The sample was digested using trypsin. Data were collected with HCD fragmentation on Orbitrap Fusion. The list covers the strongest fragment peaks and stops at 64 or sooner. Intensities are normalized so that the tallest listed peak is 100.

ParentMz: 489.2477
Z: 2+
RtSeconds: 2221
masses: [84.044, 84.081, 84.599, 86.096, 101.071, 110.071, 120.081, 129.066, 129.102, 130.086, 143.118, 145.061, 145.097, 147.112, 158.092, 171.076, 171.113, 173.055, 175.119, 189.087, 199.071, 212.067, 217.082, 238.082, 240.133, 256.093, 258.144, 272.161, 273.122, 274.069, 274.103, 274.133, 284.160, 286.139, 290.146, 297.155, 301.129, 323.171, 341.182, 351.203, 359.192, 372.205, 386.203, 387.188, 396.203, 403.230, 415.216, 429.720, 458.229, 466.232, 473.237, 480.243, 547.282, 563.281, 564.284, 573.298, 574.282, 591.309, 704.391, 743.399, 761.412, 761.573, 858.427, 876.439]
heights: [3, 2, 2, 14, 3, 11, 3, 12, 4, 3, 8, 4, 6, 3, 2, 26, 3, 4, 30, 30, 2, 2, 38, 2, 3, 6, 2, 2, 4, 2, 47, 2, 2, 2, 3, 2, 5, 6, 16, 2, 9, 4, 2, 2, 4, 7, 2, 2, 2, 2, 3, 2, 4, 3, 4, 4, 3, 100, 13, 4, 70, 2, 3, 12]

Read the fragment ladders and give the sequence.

The precursor ion at m/z 489.2477 carries charge 2+, so its neutral mass is 976.481 Da.

y ions in order from the C-terminus, measured from water plus a proton (19.018):
y1 175.119: +156.101 = R
y2 290.146: +115.027 = D
y3 403.230: +113.084 = L/I
y5 591.309: +188.079 = a gap consistent with G + M, or S + T
y6 704.391: +113.082 = L/I
y7 761.412: +57.021 = G
y8 876.439: +115.027 = D
Last y ion to whole peptide (MH+): 101.05 = T

The b-ion series, read from the N-terminus, with a start of 1.007 (one proton):
b2 217.082: +216.075 = a gap consistent with C + L/I, or D + T, or E + S
b3 274.103: +57.021 = G
b4 387.188: +113.085 = L/I

That gives TDGL[gap 188.079]LDR; these steps do not settle the rest. Any L could be I.

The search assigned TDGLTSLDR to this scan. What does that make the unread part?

TS accounts for the 188.079 gap (calc. 188.080).
The peptide's calculated mass is 976.483 Da.

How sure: very high
Assigned peaks: imm. L/I at 86.096, int(GL-CO) at 143.118, int(DG-CO) at 145.061, y1-NH3 at 158.092, int(GL) at 171.113, int(DG) at 173.055, y1 at 175.119, a2 at 189.087, b2-H2O at 199.071, b2 at 217.082, b3-H2O at 256.093, int(GLT) at 272.161, y2-NH3 at 273.122, b3 at 274.103, int(DGL) at 286.139, y2 at 290.146, a4 at 359.192, y7-H2O 2+ at 372.205, y3-NH3 at 386.203, b4 at 387.188, y3 at 403.230, y8-H2O 2+ at 429.720, y4-NH3 at 473.237, p-H2O 2+ at 480.243, y5-H2O at 573.298, y5-NH3 at 574.282, y5 at 591.309, y6 at 704.391, y7-H2O at 743.399, y7 at 761.412, y8-H2O at 858.427, y8 at 876.439